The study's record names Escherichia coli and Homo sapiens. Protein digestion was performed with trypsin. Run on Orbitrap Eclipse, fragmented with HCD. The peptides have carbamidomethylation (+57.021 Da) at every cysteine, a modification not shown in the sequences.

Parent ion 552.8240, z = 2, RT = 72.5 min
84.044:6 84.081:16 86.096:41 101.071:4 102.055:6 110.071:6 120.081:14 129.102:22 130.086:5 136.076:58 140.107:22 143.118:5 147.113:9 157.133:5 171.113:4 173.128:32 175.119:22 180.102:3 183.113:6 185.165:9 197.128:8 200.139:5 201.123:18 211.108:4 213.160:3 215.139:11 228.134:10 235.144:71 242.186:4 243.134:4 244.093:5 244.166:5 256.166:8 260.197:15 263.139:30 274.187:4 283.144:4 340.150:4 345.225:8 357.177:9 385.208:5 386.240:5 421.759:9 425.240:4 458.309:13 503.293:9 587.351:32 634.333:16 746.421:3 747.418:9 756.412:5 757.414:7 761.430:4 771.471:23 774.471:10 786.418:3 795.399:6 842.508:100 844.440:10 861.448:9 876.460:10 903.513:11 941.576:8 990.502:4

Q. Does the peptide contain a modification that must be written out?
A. Yes. On the peptide: propionylation on K4.

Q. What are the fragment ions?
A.
- y1, 175.119
- y2, 274.187
- y3, 345.225
- y4, 458.309
- y5, 587.351
- y6, 771.471
- y6++, 386.240
- y7, 842.508
- y7++, 421.759
- y8, 941.576
- b2, 263.139
- a2, 235.144
- int(VA-CO), 143.118
- int(VA), 171.113
- int(EL-CO), 215.139
- int(EL), 243.134
- int(AK[+56.0262]), 256.166
- int(AK[+56.0262]E), 385.208
- imm E-H2O, 84.044
- imm L/I, 86.096
- imm E, 102.055
- imm Y, 136.076

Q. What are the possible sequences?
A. YVAK[+56.0262]ELAVR
Match confidence: very likely, 90%
Could also be: none close

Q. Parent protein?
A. Delta(14)-sterol reductase LBR (LBR, Q14739, Homo sapiens), residues 187 to 195.

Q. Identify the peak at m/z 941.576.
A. The ion y8 accounts for m/z 941.576: the last 8 residues (VAKELAVR), charge 1+.

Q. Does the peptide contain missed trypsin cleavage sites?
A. None were missed.